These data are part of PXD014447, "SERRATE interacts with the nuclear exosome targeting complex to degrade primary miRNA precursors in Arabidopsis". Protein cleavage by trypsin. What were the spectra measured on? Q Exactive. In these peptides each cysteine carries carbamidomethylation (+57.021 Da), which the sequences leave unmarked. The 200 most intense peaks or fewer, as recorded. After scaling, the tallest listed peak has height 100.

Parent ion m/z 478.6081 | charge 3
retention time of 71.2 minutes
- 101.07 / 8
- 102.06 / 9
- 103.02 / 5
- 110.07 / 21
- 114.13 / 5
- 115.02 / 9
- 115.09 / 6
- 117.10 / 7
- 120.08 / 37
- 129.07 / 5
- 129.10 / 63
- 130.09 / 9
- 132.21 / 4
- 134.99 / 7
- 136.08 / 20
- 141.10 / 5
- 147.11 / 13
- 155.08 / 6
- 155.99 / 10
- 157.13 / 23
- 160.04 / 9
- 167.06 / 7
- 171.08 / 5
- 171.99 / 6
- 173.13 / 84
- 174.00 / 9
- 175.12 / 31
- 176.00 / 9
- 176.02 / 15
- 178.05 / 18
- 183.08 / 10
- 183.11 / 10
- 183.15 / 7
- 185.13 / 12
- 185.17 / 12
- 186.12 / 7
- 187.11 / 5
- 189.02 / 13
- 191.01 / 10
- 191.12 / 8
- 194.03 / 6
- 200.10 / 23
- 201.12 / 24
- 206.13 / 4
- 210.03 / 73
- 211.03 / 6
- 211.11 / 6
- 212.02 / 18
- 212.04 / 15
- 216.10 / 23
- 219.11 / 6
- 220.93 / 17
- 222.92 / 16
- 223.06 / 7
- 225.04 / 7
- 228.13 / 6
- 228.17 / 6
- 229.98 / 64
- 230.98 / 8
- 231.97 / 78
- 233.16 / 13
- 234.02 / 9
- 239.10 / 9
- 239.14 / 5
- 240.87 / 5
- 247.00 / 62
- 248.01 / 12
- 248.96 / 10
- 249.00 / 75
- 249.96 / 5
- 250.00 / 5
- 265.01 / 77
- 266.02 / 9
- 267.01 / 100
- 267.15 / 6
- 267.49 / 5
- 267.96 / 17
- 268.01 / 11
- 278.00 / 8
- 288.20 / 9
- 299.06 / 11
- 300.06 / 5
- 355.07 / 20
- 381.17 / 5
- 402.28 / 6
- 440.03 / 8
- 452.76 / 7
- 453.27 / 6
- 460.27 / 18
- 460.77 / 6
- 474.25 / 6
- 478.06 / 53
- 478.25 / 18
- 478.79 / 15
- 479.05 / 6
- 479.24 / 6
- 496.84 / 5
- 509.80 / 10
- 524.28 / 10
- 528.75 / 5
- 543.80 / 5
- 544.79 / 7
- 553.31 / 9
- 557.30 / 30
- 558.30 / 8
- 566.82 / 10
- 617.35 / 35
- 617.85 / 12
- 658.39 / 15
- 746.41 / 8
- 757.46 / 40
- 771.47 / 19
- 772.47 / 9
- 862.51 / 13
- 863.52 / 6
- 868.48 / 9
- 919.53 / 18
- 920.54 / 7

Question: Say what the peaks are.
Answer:
173.13 a2+
617.35 y11++
175.12 y1+
201.12 b2+
136.08 immonium Y
460.27 y8++
919.53 y8+
862.51 y7+
617.85 y11++ isotope
524.28 y4+
183.11 b2-H2O+
509.80 y9++
566.82 y10++
920.54 y8+ isotope
460.77 y8++ isotope

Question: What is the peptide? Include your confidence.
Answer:
1) TVTNVGPIKSVYR (confident, 99%)

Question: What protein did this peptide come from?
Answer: Subtilisin-like protease SBT3.13 (SBT3.13, Q8GUK4), residues 684 to 696; the same sequence is also encoded elsewhere (other genes: 6).

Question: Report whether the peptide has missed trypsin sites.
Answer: Count: 1. Location: after K9.

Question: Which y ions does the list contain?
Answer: y1, y4, y7, y8, y9, y10 and y11.

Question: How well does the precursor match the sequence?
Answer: Expected m/z 478.6085; deviation -0.9 ppm.